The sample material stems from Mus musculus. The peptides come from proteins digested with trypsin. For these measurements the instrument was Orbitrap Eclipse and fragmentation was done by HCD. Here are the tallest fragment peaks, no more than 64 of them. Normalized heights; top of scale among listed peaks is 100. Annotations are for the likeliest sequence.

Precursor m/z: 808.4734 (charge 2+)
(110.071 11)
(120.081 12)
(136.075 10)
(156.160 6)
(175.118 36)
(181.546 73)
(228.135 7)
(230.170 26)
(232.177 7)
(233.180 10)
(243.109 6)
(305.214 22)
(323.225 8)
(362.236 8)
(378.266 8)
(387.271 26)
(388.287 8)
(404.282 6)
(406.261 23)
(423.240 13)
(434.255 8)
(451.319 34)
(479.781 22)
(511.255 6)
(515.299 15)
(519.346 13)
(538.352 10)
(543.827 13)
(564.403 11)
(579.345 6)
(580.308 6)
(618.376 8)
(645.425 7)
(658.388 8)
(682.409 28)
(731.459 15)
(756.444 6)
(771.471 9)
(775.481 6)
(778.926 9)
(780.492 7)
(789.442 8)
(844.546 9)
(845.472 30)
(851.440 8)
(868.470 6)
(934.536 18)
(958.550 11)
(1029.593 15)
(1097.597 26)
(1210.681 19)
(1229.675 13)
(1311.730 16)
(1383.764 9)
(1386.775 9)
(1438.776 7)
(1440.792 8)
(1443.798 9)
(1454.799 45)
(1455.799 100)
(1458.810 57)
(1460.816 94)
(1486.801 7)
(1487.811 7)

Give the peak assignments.
175.12 → y1 +R
387.27 → y3 +LV
658.39 → y6 +AAE
771.47 → y7 +L
934.54 → y8 +Y
1097.60 → y9 +Y
1210.68 → y10 +I
406.26 → b1 +(tmtpro)-T
519.35 → b2 +I
682.41 → b3 +Y
845.47 → b4 +Y
958.55 → b5 +L
1029.59 → b6 +A
1229.68 → b8 +AE
378.27 → a1
511.26 → YYLA internal
136.08 → imm Y
305.21 → whole tag

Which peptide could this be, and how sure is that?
{"(tmtpro)-TIYYLAAELVR": "almost certain"}

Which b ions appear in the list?
b1, b2, b3, b4, b5, b6 and b8.

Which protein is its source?
Brefeldin A-inhibited guanine nucleotide-exchange protein 3 (Arfgef3, Q3UGY8), residues 321 to 331.